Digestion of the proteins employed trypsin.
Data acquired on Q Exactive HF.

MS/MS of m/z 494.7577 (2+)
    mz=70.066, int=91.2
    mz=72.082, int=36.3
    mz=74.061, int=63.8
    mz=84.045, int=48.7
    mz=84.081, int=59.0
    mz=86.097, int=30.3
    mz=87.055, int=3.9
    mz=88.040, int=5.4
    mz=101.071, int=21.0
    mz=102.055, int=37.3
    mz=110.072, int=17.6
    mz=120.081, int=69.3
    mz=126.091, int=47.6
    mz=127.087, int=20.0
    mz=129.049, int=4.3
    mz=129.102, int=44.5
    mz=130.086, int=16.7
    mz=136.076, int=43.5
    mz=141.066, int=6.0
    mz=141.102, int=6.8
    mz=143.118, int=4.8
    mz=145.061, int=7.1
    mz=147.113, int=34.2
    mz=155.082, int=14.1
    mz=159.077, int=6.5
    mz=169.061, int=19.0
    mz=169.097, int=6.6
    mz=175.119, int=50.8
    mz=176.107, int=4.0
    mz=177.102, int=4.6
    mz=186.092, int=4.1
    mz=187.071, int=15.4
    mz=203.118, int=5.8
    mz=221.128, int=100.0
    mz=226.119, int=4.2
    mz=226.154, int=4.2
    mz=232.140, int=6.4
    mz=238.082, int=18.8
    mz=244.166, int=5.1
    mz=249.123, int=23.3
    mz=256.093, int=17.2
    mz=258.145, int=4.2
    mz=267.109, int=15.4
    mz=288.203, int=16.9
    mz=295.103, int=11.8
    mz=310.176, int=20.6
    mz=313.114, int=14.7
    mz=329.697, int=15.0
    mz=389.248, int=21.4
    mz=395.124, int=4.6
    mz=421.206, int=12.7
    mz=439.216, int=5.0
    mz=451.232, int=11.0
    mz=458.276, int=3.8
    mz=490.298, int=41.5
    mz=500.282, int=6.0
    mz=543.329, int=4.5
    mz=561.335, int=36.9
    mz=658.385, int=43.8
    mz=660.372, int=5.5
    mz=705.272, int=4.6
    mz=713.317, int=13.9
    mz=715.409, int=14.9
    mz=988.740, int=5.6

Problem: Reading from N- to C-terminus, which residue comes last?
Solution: The residue is arginine (R).

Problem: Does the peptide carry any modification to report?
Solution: The answer is no.

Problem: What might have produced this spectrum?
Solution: EGSGPATTIR - 0.99

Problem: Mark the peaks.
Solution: y1 (175.12), y2 (288.20), y3 (389.25), y4 (490.30), y5 (561.34), y6 (658.39), y6²⁺ (329.70), y7 (715.41), b2 (187.07), y5-H2O (543.33), b2-H2O (169.06), b3-H2O (256.09), b4-H2O (313.11), a1 (102.06), a2 (159.08), internal-GPA (226.12), imm. P (70.07), imm. T (74.06), imm. E-H2O (84.05), imm. L/I (86.10)